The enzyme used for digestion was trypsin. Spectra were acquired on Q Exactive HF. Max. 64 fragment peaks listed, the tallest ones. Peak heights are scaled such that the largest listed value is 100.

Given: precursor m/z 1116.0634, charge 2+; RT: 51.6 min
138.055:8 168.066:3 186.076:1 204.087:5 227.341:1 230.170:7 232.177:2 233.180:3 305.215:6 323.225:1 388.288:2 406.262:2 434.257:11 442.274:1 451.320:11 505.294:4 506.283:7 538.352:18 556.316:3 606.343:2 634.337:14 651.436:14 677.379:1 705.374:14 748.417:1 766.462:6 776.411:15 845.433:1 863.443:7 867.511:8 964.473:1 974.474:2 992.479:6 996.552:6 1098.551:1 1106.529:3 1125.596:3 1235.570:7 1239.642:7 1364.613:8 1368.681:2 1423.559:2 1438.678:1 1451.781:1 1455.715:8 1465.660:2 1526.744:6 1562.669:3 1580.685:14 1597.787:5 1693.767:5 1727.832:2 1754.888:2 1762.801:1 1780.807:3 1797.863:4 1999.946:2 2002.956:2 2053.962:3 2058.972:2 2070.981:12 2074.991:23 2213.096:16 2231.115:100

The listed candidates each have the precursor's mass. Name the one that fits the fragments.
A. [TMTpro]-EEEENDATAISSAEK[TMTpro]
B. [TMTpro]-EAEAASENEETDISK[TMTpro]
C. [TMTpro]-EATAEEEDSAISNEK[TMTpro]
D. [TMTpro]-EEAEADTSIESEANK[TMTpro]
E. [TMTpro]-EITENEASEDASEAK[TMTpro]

B, peptide [TMTpro]-EAEAASENEETDISK[TMTpro]. How many b and y ions does each candidate match? 5 for A, 27 for B, 7 for C, 6 for D and 4 for E.

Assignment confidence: near certain
Annotated peaks: y1 (451.320), y2 (538.352), y3 (651.436), y4 (766.462), y5 (867.511), y6 (996.552), y7 (1125.596), y8 (1239.642), y9 (1368.681), y10 (1455.715), y11 (1526.744), y12 (1597.787), y14 (1797.863), b1 (434.257), b2 (505.294), b3 (634.337), b4 (705.374), b5 (776.411), b6 (863.443), b7 (992.479), b8 (1106.529), b9 (1235.570), b10 (1364.613), b11 (1465.660), b12 (1580.685), b13 (1693.767), b14 (1780.807), y10-17 (1438.678), b6-18 (845.433), b7-18 (974.474), b12-18 (1562.669), b14-18 (1762.801), a1 (406.262), a3 (606.343), a4 (677.379), a5 (748.417), parent (2231.115), tag ion (305.215)